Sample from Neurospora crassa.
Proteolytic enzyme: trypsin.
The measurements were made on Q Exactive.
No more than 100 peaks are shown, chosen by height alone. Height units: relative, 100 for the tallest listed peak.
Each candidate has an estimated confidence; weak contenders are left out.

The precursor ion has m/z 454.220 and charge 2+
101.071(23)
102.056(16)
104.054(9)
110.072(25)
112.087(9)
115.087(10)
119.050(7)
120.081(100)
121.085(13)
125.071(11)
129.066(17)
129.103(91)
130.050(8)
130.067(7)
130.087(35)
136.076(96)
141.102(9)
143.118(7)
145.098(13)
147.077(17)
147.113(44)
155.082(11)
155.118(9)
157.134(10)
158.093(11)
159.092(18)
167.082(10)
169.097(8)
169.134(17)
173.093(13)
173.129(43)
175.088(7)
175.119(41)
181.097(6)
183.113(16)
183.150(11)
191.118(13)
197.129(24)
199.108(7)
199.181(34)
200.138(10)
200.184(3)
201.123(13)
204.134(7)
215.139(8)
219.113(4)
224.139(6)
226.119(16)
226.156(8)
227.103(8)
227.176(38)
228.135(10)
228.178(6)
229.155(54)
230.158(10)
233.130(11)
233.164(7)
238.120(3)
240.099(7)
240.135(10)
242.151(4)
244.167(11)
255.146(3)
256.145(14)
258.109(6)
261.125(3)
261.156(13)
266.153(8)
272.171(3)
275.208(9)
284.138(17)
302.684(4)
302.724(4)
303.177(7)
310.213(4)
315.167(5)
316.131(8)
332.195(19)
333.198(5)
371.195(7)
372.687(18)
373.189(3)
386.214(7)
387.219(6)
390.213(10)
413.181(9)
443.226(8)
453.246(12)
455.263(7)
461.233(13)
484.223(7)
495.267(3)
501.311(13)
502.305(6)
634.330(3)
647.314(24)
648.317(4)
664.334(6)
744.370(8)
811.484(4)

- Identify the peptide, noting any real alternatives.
  YPWEANK [99%]

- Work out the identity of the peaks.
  {"147.11": "y1", "261.16": "y2", "332.20": "y3", "461.23": "y4", "647.31": "y5", "744.37": "y6", "372.69": "y6 2+", "261.13": "b2", "129.10": "y1-H2O", "130.09": "y1-NH3", "315.17": "y3-NH3", "443.23": "y4-H2O", "233.13": "a2", "413.18": "PWE internal", "484.22": "PWEA internal", "102.06": "immonium E", "136.08": "immonium Y", "159.09": "immonium W", "333.20": "y3 M+1", "373.19": "y6 2+ M+1", "648.32": "y5 M+1"}

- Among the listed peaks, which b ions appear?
  b2.

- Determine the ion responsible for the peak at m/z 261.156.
  Peak m/z 261.156 -> y2: the last 2 residues (NK), charge 1+.